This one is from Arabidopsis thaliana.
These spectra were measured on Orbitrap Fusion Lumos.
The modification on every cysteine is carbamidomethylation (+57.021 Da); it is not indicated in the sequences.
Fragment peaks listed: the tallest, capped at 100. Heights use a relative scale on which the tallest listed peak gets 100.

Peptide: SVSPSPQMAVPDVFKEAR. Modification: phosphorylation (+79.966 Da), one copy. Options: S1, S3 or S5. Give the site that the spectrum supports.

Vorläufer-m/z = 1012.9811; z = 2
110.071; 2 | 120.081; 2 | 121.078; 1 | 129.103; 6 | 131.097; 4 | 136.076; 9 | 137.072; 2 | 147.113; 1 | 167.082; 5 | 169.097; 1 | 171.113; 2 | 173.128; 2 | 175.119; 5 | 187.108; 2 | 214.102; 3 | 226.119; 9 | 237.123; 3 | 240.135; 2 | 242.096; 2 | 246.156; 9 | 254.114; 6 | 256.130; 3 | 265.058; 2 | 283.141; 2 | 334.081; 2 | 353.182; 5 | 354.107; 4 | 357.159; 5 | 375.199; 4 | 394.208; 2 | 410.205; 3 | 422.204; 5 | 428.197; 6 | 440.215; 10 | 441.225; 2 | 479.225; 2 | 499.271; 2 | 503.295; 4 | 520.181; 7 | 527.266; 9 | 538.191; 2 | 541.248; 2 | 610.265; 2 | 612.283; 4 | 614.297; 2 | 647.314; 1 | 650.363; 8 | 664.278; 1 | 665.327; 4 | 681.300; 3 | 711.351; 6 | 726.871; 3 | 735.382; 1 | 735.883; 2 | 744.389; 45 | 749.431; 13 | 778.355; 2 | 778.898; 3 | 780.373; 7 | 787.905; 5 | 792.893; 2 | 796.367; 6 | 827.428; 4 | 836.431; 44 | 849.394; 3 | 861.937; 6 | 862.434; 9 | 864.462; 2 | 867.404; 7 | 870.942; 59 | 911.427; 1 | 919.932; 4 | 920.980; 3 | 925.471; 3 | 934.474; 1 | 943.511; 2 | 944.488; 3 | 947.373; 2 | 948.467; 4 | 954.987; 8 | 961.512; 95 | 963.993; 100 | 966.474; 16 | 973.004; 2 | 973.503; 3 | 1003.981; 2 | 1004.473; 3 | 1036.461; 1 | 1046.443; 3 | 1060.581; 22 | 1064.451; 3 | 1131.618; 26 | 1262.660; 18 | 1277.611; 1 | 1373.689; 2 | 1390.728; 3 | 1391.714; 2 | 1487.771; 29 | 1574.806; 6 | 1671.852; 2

b2 at 187.108 and y16(2+) at 919.932 can be matched with the modification on S3, but not with it on S1. The assignment to S3 agrees with y14(2+) at 787.905, y15(2+) at 836.431 and y14 at 1574.806, while the assignment to S5 does not. Position of the modification: S3. Written out: SVS(+79.97)PSPQMAVPDVFKEAR.

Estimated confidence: 99%
Peak assignments: [(175.12, "y1"), (246.16, "y2"), (375.20, "y3"), (503.30, "y4"), (650.36, "y5"), (749.43, "y6"), (864.46, "y7"), (961.51, "y8"), (1060.58, "y9"), (1131.62, "y10"), (1262.66, "y11"), (1390.73, "y12"), (1487.77, "y13"), (744.39, "y13(2+)"), (1574.81, "y14"), (787.91, "y14(2+)"), (1671.85, "y15"), (836.43, "y15(2+)"), (919.93, "y16(2+)"), (187.11, "b2"), (354.11, "b3"), (538.19, "b5"), (1064.45, "b10"), (944.49, "y8-NH3"), (1373.69, "y12-NH3"), (735.38, "y13-H2O(2+)"), (735.88, "y13-NH3(2+)"), (778.90, "y14-H2O(2+)"), (827.43, "y15-H2O(2+)"), (870.94, "y16-H3PO4(2+)"), (169.10, "b2-H2O"), (256.13, "b3-H3PO4"), (353.18, "b4-H3PO4"), (440.22, "b5-H3PO4"), (520.18, "b5-H2O"), (665.33, "b7-H3PO4"), (796.37, "b8-H3PO4"), (867.40, "b9-H3PO4"), (947.37, "b9-H2O"), (966.47, "b10-H3PO4"), (1046.44, "b10-H2O"), (1277.61, "b13-H3PO4"), (1036.46, "a10"), (963.99, "parent-H3PO4(2+)"), (1003.98, "parent-H2O(2+)"), (1004.47, "parent-NH3(2+)"), (171.11, "int. AV"), (226.12, "int. PQ"), (265.06, "int. S(+79.97)P"), (357.16, "int. PQM"), (410.21, "int. PSPQ"), (428.20, "int. PQMA"), (527.27, "int. PQMAV"), (541.25, "int. PSPQM"), (612.28, "int. PSPQMA"), (120.08, "immonium F"), (441.23, "b5-H3PO4+i"), (1391.71, "y12+i")]